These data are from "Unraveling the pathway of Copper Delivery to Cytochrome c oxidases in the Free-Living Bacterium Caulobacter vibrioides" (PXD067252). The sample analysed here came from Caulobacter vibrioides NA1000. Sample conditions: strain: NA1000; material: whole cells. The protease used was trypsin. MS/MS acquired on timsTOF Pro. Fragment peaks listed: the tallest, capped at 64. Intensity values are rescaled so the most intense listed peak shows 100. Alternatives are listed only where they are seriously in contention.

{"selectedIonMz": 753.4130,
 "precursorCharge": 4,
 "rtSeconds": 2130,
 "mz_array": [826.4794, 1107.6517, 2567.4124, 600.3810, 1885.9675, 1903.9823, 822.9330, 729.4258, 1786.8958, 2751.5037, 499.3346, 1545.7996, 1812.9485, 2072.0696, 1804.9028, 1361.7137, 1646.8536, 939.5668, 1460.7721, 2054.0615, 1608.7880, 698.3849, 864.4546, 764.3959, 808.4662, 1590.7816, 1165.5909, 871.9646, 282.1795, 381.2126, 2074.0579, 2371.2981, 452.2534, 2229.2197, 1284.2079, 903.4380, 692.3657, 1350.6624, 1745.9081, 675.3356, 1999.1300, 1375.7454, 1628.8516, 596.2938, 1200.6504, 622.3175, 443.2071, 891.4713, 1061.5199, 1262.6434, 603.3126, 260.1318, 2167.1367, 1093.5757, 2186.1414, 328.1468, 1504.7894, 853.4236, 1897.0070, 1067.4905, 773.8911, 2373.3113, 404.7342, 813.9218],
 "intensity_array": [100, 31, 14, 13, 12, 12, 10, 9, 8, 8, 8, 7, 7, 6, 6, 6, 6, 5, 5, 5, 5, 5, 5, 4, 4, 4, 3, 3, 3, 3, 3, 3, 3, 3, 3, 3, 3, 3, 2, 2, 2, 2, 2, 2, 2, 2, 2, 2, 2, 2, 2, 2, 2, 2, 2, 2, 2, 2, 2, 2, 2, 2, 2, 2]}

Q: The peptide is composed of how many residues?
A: Its length is 29 residues.

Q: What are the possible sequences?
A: TGTPSPVAATEPVRDEPVVPAIPETPVRK (prob. 99%)

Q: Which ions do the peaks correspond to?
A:
int. PAI 282.1795
int. PSPV 381.2126
y7-H2O^2 404.7342
int. PSPVA 452.2534
y4 499.3346
y5 600.3810
b7-H2O 622.3175
y6 729.4258
b9-H2O 764.3959
y7-H2O 808.4662
y7 826.4794
b17^2 853.4236
y8 939.5668
y10 1107.6517
y24^2 1284.2079
b16-H2O 1590.7816
b16 1608.7880
b18-H2O 1786.8958
b18 1804.9028
b19-H2O 1885.9675
b19 1903.9823
y18 1999.1300
b21-H2O 2054.0615
b21 2072.0696
b22-H2O 2167.1367
y20 2229.2197
y22 2371.2981
y24 2567.4124
y26 2751.5037

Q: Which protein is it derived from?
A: NADH-quinone oxidoreductase subunit D (nuoD, A0A0H3C9C5), residues 2 to 30.

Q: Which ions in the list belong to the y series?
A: y4, y5, y6, y7, y8, y10, y18, y20, y22, y24 and y26.

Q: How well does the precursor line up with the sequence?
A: The calculated m/z is 753.4107, so the error is +3.1 ppm.

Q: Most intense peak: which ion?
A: m/z 826.4794: y7, the last 7 residues (PETPVRK), charge 1+.